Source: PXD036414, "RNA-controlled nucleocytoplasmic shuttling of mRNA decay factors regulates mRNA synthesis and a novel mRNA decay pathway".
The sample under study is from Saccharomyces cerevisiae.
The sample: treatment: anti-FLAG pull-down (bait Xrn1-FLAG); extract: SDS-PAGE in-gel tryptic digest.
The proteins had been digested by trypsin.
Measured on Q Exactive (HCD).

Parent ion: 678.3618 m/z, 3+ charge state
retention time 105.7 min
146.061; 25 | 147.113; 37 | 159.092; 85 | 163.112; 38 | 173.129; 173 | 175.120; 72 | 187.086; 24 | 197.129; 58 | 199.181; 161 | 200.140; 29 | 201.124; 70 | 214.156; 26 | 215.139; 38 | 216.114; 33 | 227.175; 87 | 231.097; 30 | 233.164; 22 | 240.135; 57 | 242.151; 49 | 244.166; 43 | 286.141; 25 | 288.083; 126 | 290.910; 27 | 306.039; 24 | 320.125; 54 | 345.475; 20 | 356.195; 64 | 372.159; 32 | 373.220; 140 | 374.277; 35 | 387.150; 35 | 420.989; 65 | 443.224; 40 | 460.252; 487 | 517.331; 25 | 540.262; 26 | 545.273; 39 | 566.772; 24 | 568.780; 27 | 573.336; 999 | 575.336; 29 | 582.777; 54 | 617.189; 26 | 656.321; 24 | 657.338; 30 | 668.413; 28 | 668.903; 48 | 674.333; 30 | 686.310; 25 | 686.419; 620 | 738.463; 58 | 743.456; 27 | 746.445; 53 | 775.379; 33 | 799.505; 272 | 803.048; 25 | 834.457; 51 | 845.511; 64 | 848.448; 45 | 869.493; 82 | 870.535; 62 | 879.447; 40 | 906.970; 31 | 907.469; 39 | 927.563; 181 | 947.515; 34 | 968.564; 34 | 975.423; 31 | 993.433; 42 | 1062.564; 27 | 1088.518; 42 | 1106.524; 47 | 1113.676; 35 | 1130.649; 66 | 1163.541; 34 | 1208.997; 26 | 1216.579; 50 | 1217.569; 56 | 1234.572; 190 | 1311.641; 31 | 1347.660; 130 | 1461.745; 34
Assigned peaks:
ion	m/z
imm W	159.092
int. IS-CO	173.129
y1	175.120
int. LI-CO	199.181
int. IS	201.124
int. LI	227.175
int. TE	231.097
b2-H2O	240.135
int. LGA	242.151
int. DGL	286.141
int. FDG	320.125
y3-NH3	356.195
y3	373.220
y4-NH3	443.224
y4	460.252
b4	545.273
y5	573.336
y6-H2O	668.413
b12(2+)	674.333
y6	686.419
y7	799.505
y8	870.535
y9	927.563
b8-H2O	975.423
b8	993.433
b9	1106.524
b10	1163.541
b11	1234.572
b12	1347.660
Hits:
* EKWTEFDGLGALIISPTR - almost certain, 99%
Elemental formula: C93H145N23O28
Calculated mass: 2032.0629 Da
Backbone bonds with an ion: 10 of 17
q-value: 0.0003
Source protein: ATP-dependent RNA helicase HCA4 (HCA4, P20448)
Measured neutral mass: 2032.064 Da
Order not fixed by the main ion series: E1-T4, E5-G8, P16-T17